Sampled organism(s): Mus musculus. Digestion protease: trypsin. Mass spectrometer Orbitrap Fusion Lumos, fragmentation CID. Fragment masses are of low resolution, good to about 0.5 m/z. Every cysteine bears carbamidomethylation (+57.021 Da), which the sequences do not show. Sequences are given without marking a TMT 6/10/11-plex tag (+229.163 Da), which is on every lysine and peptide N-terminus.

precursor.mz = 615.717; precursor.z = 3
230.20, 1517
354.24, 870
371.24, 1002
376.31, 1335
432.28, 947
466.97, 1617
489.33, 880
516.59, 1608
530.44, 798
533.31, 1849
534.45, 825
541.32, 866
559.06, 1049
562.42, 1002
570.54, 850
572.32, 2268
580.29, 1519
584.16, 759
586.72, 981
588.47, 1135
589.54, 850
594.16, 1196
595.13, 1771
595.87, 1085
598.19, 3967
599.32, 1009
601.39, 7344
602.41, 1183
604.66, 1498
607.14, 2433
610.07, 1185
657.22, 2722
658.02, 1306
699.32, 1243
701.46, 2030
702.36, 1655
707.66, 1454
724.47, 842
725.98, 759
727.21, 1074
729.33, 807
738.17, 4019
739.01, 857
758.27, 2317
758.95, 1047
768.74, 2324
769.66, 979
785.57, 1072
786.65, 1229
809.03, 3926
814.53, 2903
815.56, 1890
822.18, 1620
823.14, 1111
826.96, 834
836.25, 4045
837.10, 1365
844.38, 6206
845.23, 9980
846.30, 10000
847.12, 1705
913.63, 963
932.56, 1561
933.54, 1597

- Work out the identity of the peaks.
  - y3, 371.24
- y5, 785.57
- y6, 932.56
- y6++, 466.97
- y7++, 516.59
- y10++, 657.22
- y11++, 707.66
- y12++, 758.27
- b2, 432.28
- b3, 533.31
- b5, 701.46
- b6, 814.53
- b7, 913.63
- b10++, 738.17
- b11++, 786.65
- b12++, 836.25
- prec-H2O+++, 610.07
- b3 M+1, 534.45
- b6 M+1, 815.56

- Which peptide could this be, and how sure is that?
  - TTTPALVFGKPVR, 0.99

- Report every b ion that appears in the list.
  b2, b3, b5, b6, b7, b10, b11 and b12.